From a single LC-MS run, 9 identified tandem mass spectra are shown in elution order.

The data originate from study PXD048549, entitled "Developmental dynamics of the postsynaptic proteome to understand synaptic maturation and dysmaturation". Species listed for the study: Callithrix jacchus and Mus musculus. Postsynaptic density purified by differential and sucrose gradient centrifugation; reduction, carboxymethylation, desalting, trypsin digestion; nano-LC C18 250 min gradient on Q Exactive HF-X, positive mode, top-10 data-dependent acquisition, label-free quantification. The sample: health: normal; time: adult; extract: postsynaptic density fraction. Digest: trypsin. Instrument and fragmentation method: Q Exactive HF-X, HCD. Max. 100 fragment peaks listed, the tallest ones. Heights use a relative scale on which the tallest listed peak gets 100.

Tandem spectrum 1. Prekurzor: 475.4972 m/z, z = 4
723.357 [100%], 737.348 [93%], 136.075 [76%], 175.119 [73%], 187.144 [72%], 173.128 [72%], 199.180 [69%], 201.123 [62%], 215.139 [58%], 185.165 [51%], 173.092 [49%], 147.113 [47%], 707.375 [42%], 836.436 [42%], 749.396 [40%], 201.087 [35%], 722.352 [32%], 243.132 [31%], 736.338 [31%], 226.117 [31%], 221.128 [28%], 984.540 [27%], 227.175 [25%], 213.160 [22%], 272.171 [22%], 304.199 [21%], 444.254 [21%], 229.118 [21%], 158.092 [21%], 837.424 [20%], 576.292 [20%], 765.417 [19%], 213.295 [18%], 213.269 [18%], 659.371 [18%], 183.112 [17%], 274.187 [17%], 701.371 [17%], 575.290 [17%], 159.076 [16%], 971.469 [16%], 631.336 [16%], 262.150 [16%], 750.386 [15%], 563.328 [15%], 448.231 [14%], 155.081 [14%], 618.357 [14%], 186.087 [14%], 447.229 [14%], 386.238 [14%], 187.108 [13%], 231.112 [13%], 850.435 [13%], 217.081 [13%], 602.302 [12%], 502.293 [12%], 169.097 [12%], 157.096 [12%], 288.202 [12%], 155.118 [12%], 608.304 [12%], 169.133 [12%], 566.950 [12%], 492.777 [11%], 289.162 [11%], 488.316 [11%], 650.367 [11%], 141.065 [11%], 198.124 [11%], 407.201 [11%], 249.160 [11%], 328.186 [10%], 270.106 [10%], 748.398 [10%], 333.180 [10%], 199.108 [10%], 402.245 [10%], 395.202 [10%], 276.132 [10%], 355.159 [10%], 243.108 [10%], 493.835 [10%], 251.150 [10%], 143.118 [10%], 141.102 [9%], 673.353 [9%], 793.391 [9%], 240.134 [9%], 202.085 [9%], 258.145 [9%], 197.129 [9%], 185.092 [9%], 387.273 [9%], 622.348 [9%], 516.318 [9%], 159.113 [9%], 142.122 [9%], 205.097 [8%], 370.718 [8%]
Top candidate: ISPQEAC[+58.0055]KPQKDEVLR
Assignment confidence: firm, 99%
Precursor error: +1.5 ppm | Share of listed intensity explained: 17% | Protein match: Microtubule associated protein 1A (MAP1A, F7HYN0)
Fragment matches:
175.119  y1
288.202  y2
387.273  y3
516.318  y4
631.336  y5
444.254  y7^2+
984.540  y8
492.777  y8^2+
566.950  y14^3+
201.123  b2
158.092  y1-NH3
183.112  b2-H2O
608.304  b6-H2O
173.128  a2

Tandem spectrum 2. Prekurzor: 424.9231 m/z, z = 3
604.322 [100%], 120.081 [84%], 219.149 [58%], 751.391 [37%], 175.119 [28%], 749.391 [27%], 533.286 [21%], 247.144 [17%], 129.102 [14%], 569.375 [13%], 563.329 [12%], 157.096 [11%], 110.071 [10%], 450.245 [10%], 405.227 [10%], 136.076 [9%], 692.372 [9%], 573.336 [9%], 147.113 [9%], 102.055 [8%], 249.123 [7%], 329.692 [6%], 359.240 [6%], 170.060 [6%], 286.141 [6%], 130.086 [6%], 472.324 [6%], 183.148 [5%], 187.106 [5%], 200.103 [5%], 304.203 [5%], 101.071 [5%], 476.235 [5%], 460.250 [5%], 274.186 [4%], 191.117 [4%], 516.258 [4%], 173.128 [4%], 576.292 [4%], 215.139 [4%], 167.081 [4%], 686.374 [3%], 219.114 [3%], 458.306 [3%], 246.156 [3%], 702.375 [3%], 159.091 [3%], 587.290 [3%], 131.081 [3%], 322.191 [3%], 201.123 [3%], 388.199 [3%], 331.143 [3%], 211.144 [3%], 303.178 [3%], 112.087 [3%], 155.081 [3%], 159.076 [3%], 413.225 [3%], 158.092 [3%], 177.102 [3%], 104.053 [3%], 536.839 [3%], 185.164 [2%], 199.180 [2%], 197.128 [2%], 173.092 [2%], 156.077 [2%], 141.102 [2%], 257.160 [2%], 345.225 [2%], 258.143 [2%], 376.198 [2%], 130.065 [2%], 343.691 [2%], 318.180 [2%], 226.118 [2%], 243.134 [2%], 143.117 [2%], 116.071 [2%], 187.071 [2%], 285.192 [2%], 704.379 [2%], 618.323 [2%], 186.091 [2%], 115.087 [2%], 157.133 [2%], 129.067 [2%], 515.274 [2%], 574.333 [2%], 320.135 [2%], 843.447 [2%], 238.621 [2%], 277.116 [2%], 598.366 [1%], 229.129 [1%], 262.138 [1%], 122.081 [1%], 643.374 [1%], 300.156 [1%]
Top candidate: EAHRPLPLLAR
Assignment confidence: good, 90%
Precursor error: +1.0 ppm | Share of listed intensity explained: 14% | Protein match: Dual specificity protein phosphatase 15 (DUSP15, A0A8I3WQT3)
Fragment matches:
175.119  y1
246.156  y2
359.240  y3
472.324  y4
569.375  y5
285.192  y5^2+
536.839  y9^2+
704.379  b6
158.092  y1-NH3
229.129  y2-NH3
320.135  b3-H2O
476.235  b4-H2O
238.621  b4-H2O^2+
686.374  b6-H2O
343.691  b6-H2O^2+
102.055  a1
173.092  a2
110.071  Imm-H
112.087  Imm-R-NH3
Probably mixed in: VGELFQR (2+, m/z 424.74): b2 157.096, b3 286.141, y2 303.178, y3 450.245, y4 563.329, y5 692.372, y6 749.391

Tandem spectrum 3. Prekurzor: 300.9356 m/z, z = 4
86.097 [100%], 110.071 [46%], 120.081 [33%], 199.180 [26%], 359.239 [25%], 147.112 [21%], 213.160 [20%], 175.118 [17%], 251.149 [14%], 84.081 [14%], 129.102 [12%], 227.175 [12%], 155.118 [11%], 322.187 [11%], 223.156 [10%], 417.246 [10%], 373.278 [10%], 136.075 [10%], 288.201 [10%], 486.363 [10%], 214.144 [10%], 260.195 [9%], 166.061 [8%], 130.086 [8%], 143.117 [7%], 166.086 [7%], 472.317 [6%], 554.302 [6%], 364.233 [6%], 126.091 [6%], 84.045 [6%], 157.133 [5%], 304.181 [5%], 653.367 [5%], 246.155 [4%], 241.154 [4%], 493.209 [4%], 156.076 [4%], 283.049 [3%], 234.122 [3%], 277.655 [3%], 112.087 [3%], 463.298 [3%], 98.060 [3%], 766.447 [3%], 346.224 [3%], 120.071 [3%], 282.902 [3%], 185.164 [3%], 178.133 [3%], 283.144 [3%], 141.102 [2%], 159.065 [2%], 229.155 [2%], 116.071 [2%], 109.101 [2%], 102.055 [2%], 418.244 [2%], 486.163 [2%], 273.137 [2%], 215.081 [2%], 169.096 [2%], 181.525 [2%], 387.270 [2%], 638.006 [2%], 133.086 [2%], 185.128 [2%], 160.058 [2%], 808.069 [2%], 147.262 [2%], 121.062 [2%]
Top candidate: ALHILVHELR
Assignment confidence: firm, 99%
Precursor error: -0.5 ppm | Share of listed intensity explained: 39% | Protein match: Transforming growth factor beta receptor associated protein 1 (TGFBRAP1, A0A8I4A064)
Fragment matches:
175.118  y1
288.201  y2
417.246  y3
554.302  y4
277.655  y4^2+
653.367  y5
766.447  y6
185.128  b2
322.187  b3
157.133  a2
364.233  internal LHI
463.298  internal HILV
84.045  Imm-E-H2O
86.097  Imm-L/I
102.055  Imm-E
110.071  Imm-H
112.087  Imm-R-NH3

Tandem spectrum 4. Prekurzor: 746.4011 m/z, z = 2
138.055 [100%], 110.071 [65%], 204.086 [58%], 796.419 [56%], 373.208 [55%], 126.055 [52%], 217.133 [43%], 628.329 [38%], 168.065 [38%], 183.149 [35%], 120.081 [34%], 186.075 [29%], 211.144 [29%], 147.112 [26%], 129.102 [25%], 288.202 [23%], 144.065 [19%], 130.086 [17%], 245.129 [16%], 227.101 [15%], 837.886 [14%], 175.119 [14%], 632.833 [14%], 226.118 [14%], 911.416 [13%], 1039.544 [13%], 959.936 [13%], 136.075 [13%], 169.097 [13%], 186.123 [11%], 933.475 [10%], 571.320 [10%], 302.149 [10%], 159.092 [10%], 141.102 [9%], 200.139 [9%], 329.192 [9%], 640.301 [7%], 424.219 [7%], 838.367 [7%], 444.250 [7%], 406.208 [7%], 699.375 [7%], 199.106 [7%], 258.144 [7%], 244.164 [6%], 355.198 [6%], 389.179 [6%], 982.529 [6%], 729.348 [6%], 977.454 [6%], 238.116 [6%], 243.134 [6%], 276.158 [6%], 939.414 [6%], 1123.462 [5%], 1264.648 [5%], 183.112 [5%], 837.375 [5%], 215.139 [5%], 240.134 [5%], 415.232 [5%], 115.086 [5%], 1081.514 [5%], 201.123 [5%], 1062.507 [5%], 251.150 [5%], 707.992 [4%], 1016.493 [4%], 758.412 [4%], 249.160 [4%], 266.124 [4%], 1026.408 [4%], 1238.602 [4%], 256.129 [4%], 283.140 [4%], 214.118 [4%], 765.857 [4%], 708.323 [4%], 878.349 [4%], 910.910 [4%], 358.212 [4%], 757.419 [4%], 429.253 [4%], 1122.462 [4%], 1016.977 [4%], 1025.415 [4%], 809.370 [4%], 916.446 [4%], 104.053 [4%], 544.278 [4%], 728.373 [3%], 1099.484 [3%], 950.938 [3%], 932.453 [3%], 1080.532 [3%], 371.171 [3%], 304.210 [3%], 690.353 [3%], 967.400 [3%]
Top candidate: NLPQGPSQVPADLR
Assignment confidence: good, 90%
Precursor error: +2.3 ppm | Share of listed intensity explained: 7% | Protein match: guanylate cyclase (GUCY1A2, F7FXA6)
Fragment matches:
175.119  y1
288.202  y2
571.320  y5
982.529  y9
1039.544  y10
1264.648  y12
632.833  y12^2+
200.139  a2

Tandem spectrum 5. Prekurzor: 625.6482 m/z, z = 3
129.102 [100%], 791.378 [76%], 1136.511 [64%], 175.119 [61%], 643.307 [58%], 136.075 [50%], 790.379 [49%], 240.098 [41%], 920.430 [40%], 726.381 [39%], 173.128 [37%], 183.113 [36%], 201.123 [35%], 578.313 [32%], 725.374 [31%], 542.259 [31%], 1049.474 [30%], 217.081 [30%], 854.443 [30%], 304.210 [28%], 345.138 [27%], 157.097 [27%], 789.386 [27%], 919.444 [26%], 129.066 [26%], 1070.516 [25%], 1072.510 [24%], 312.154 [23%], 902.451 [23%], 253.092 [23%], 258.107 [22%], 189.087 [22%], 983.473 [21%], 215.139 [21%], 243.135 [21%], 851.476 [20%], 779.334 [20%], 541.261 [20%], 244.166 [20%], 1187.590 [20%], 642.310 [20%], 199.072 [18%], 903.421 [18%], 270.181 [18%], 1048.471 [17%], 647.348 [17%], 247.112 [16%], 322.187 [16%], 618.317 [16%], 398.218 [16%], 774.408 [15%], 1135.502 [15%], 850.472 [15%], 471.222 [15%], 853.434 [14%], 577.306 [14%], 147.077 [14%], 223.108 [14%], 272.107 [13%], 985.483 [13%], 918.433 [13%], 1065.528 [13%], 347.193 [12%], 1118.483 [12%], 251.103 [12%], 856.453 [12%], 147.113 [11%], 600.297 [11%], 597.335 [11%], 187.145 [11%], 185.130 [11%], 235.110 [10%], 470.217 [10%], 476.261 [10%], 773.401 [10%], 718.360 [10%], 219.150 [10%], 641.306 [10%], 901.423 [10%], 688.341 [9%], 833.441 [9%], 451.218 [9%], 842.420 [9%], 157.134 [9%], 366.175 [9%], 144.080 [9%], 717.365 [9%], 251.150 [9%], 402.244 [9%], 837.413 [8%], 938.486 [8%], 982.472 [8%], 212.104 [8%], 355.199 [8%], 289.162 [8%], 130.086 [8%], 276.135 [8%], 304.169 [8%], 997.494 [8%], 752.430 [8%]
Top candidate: GVLEC[+58.0055]KPGEASVFQQPK
Assignment confidence: good, 90%
Precursor error: -0.9 ppm | Share of listed intensity explained: 12% | Protein match: Exocyst complex component 2 (EXOC2, F7GMW4)
Fragment matches:
147.113  y1
244.166  y2
647.348  y5
833.441  y7
1187.590  y11
157.097  b2
270.181  b3
688.341  b6
842.420  b8
130.086  y1-NH3
355.199  y3-NH3
129.102  a2

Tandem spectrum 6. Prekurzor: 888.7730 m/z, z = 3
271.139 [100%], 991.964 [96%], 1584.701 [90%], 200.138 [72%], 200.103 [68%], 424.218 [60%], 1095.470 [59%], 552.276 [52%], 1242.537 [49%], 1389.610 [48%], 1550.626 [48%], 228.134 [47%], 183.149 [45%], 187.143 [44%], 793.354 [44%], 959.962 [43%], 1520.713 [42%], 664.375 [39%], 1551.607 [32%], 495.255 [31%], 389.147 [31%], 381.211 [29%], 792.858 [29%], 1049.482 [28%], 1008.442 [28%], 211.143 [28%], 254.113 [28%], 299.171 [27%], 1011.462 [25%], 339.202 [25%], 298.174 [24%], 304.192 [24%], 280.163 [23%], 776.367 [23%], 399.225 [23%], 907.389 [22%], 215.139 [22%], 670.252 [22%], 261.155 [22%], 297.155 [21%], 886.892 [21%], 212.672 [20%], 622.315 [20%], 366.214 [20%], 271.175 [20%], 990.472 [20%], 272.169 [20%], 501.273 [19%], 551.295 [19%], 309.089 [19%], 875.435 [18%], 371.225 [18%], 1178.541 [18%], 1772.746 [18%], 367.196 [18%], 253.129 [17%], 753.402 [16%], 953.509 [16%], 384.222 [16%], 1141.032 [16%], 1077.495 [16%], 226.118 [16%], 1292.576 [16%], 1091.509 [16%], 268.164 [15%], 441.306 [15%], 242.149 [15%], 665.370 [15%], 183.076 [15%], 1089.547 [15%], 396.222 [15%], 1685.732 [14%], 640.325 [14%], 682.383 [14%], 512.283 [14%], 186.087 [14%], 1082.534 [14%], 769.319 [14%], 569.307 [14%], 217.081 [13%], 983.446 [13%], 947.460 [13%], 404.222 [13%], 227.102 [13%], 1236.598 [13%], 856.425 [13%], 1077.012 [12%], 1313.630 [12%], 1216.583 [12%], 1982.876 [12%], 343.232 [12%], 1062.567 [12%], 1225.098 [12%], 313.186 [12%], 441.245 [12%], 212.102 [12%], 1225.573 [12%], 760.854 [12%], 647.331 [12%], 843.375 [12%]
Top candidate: QAALGAGLPISTPC[+58.0055]TTINKVC[+58.0055]ASGM[+15.9949]K
Assignment confidence: firm, 99%
Precursor error: +0.1 ppm | Share of listed intensity explained: 50%
Fragment matches:
670.252  y6
769.319  y7
1011.462  y9
1225.573  y11
1584.701  y14
792.858  y14^2+
1685.732  y15
843.375  y15^2+
886.892  y16^2+
991.964  y18^2+
1077.012  y20^2+
1141.032  y22^2+
200.103  b2
271.139  b3
384.222  b4
441.245  b5
512.283  b6
569.307  b7
682.383  b8
947.460  y9-CH4SO
1520.713  y14-CH4SO
760.854  y14-CH4SO^2+
959.962  y18-CH4SO^2+
983.446  y18-NH3^2+
183.076  b2-NH3
253.129  b3-H2O
254.113  b3-NH3
366.214  b4-H2O
367.196  b4-NH3
424.218  b5-NH3
495.255  b6-NH3
551.295  b7-H2O
552.276  b7-NH3
664.375  b8-H2O
665.370  b8-NH3
186.087  internal GAG
242.149  internal ALG
268.164  internal GLP
280.163  internal PIS-H2O
298.174  internal PIS
299.171  internal LGAG
313.186  internal AALG
339.202  internal AGLP
399.225  internal PIST
793.354  y14^2+ isotope
Probably mixed in: NIC[+58.0055]FFSTNC[+58.0055]VEGTAR (2+, m/z 889.38): b2 228.134, b3 389.147, y4 404.222, y8 907.389, y9 1008.442, y10 1095.470, y11 1242.537, y12 1389.610, y13 1550.626

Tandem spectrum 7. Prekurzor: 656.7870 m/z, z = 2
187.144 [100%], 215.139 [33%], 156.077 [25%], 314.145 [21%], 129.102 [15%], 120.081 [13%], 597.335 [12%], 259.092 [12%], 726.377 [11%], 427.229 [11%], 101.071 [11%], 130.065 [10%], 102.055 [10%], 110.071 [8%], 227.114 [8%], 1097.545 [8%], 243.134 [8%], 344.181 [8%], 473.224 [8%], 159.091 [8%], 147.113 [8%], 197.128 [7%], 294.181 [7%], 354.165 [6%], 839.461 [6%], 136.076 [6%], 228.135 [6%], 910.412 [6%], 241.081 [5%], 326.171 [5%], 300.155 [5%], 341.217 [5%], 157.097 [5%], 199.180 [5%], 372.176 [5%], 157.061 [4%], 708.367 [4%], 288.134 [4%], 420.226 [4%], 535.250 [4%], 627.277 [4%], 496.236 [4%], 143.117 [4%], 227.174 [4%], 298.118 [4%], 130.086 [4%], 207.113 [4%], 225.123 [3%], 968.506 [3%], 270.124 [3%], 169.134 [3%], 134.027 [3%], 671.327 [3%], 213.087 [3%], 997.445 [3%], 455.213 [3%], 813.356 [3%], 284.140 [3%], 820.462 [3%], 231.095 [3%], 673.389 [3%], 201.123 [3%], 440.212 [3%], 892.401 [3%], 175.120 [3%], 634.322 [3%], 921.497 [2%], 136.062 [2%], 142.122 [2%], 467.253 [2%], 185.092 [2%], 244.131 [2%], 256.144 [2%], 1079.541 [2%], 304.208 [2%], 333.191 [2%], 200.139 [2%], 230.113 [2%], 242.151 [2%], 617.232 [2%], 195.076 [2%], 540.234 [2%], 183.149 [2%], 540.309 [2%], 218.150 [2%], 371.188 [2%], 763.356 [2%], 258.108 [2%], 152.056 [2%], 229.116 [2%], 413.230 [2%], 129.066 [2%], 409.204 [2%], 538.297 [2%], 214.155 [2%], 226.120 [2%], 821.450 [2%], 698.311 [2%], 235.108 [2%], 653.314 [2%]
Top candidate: EWSPWMSDFK
Assignment confidence: firm, 99%
Precursor error: +0.0 ppm | Share of listed intensity explained: 20% | Protein match: DNA-dependent protein kinase catalytic subunit (PRKDC, A0A5F4W476)
Fragment matches:
147.113  y1
294.181  y2
409.204  y3
496.236  y4
627.277  y5
314.145  y5^2+
813.356  y6
910.412  y7
997.445  y8
129.102  y1-H2O
130.086  y1-NH3
892.401  y7-H2O
298.118  b2-H2O
102.055  a1
288.134  a2
120.081  Imm-F
159.091  Imm-W
Probably mixed in: QLELAC[+58.0055]ETQEEVDSWK (3+, m/z 655.96): b2 242.151, y2 333.191, y3 420.226, y4 535.250, y5 634.322, y6 763.356

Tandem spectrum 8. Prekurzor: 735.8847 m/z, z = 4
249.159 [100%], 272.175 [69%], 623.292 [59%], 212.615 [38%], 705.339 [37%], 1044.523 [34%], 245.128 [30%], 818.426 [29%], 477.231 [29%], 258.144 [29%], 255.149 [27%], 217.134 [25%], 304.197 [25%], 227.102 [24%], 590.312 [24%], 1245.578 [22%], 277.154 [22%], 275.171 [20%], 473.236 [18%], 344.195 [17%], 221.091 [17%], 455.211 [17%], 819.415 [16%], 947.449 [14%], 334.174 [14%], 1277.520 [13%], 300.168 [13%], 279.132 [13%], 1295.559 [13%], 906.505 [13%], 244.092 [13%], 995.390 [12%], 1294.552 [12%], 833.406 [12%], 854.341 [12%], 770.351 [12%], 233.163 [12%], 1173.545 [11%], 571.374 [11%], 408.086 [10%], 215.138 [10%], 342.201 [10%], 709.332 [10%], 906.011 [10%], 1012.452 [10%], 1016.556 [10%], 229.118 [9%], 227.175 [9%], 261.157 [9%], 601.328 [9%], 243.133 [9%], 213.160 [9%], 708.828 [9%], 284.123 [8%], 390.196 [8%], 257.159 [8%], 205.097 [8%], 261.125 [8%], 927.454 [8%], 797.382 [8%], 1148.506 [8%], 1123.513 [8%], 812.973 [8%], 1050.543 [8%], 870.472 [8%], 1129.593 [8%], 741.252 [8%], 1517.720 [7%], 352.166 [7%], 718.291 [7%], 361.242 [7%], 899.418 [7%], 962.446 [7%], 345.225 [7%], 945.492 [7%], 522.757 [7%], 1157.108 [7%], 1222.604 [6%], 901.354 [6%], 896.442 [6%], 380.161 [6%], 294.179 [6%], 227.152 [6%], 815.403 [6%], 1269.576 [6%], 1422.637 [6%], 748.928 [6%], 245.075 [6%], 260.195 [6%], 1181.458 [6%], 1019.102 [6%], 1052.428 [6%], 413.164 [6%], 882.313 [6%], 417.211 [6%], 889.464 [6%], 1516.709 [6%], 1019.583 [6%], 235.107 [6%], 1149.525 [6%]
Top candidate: YLGYMC[+58.0055]DLLADKPYRPHFKPLTIK
Assignment confidence: good, 90%
Precursor error: +0.7 ppm | Share of listed intensity explained: 15%
Fragment matches:
260.195  y2
361.242  y3
571.374  y5
748.928  y12^2+
812.973  y13^2+
906.011  y15^2+
1019.102  y17^2+
1157.108  y19^2+
277.154  b2
334.174  b3
249.159  a2
906.505  y15^2+ isotope

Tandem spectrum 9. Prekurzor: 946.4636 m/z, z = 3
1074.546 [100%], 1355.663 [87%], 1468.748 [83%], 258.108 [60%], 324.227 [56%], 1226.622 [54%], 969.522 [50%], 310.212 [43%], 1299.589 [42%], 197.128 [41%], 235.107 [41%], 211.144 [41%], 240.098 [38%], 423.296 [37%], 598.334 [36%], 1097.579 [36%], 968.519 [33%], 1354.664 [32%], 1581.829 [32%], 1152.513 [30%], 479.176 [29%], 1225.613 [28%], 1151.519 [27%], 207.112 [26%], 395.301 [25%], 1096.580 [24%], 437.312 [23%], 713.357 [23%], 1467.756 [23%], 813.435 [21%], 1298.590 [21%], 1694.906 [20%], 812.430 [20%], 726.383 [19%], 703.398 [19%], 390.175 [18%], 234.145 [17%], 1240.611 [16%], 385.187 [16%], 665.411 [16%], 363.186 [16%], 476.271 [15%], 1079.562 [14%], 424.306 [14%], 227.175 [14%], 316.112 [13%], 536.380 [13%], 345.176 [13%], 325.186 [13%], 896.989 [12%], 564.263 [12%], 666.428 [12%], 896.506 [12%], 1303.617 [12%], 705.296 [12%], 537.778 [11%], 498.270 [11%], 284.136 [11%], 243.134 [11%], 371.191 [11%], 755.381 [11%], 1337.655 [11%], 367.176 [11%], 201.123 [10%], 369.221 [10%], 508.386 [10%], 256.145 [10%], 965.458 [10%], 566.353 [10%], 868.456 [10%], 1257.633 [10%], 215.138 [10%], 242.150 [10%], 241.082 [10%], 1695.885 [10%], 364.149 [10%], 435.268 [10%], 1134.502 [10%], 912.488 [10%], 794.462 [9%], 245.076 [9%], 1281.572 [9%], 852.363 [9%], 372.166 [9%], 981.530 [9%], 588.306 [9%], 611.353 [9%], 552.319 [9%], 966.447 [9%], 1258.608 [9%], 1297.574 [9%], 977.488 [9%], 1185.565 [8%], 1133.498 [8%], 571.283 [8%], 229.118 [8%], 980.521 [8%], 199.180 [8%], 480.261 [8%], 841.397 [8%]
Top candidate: EQIPWTLIDFYDNQPC[+58.0055]INLIESK
Assignment confidence: firm, 99%
Precursor error: +2.1 ppm | Share of listed intensity explained: 28%
Fragment matches:
234.145  y2
363.186  y3
476.271  y4
703.398  y6
977.488  y8
1074.546  y9
537.778  y9^2+
1185.565  y19^2+
1354.664  y22^2+
258.108  b2
371.191  b3
755.381  b6
868.456  b7
981.530  b8
1096.580  b9
345.176  y3-H2O
240.098  b2-H2O
241.082  b2-NH3
1225.613  b10-H2O
1226.622  b10-NH3
367.176  internal PWT-H2O
385.187  internal PWT
498.270  internal IPWT
611.353  internal PWTLI
726.383  internal PWTLID